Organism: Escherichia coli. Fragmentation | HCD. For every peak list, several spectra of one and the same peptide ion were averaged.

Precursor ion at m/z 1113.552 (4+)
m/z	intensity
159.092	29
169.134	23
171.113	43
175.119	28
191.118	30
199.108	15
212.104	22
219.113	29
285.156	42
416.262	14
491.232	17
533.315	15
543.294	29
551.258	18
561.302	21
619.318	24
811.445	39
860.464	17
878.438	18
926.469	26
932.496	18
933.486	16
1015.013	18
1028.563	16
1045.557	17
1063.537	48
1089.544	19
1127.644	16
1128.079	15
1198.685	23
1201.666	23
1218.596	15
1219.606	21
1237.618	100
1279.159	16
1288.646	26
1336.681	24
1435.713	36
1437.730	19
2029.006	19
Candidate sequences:
- AFATGLPVFM[Oxidation]VN[Deamidated]TNTWQTSLSLQSFNLEVPVDDHERIEK (less likely)
- AFATGLPVFM[Oxidation]VNTN[Deamidated]TWQTSLSLQSFNLEVPVDDHERIEK (less likely)
Same sequence; the site is what is uncertain.
Peak identities (top candidate): y10 = 1237.618; int(GL) = 171.113; y6 = 811.445; y24^2+ = 1435.713; a2 = 191.118; b6-H2O = 543.294; imm. W = 159.092; b2 = 219.113; y7 = 926.469; y10^2+ = 619.318; y11 = 1336.681; y10-H2O = 1219.606; b6 = 561.302; int(PVFM[Oxidation]) = 491.232; y19^2+ = 1128.079; a6 = 533.315